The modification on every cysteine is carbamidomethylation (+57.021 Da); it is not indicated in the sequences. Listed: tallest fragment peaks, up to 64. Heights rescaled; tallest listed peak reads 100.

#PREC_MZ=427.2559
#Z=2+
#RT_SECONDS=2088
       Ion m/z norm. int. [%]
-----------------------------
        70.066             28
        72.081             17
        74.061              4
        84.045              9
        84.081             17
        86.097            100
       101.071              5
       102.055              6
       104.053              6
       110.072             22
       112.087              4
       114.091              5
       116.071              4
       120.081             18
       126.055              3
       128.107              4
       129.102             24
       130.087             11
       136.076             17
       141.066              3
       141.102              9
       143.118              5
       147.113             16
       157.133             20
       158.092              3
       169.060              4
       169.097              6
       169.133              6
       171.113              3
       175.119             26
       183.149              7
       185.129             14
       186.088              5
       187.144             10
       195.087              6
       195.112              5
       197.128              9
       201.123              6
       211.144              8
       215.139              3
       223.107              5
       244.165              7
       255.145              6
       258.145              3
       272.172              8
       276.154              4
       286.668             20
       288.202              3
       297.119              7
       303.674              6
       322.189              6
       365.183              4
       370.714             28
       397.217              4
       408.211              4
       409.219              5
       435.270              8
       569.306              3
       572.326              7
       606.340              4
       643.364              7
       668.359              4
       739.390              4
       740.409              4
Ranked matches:
  LPAHFLR, 99%
Molecular formula: C41H64N12O8
Precursor error: +0.3 ppm
Explained intensity: 49%
Bond coverage: 6 of 6
Protein: Large ribosomal subunit protein bL28m (Mrpl28, Q9D1B9)
Position in protein: 24-30
Organism: Mus musculus
Neutral mass: 852.497 Da
Matched peaks:
y1: 175.119
y2: 288.202
y3: 435.270
y4: 572.326
y4^2: 286.668
y5: 643.364
y5^2: 322.189
y6^2: 370.714
b2: 211.144
y1-17: 158.092
a2: 183.149
internal-PA-28: 141.102
internal-PA: 169.097
imm. P: 70.066
imm. L/I: 86.097
imm. H: 110.072
imm. R-17: 112.087
imm. F: 120.081

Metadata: This sample is of Mus musculus origin. Sample details: strain: C57BL/6; material: jejunum enterocytes. Cleaved with trypsin. Fragmented using HCD.